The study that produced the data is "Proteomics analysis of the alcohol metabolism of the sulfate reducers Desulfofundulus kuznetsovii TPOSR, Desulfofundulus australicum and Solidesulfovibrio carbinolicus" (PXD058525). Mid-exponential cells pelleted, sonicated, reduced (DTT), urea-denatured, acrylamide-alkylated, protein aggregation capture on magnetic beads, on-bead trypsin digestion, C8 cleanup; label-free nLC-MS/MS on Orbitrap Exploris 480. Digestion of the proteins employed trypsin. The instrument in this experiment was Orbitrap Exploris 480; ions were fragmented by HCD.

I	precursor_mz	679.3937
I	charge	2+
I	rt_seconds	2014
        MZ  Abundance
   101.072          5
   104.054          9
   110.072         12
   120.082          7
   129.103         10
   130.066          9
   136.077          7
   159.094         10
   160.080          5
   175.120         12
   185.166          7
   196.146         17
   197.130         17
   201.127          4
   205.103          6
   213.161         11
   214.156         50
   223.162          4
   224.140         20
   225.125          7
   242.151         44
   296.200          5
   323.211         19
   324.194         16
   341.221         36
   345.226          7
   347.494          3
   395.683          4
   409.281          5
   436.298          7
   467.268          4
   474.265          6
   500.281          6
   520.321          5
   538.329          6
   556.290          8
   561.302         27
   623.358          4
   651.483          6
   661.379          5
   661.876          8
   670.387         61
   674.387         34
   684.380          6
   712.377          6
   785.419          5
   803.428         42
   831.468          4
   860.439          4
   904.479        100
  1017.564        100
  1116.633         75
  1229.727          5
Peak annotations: 175.120 (y1), 345.226 (y3), 474.265 (y4), 561.302 (y5), 674.387 (y6), 803.428 (y7), 904.479 (y8), 1017.564 (y9), 1116.633 (y10), 1229.727 (y11), 242.151 (b2), 341.221 (b3), 785.419 (y7-H2O), 500.281 (y9-H2O^2+), 224.140 (b2-H2O), 225.125 (b2-NH3), 323.211 (b3-H2O), 324.194 (b3-NH3), 436.298 (b4-H2O), 538.329 (b5-NH3), 101.072 (a1), 214.156 (a2), 670.387 (parent-H2O^2+), 185.166 (internal-LV-CO), 213.161 (internal-LV)
Proposed peptide: QLVLTELSEAVR (confident)
Mods: none
Calculated monoisotopic mass: 1356.7613 Da
Precursor error: +8.5 ppm
Bond coverage: 10 of 11
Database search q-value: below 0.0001
Source protein: CCHC-type domain-containing protein (C3Y92_06850, A0A4P6HP99)
Location: 637-648
Residues whose order the peaks leave open: A10-V11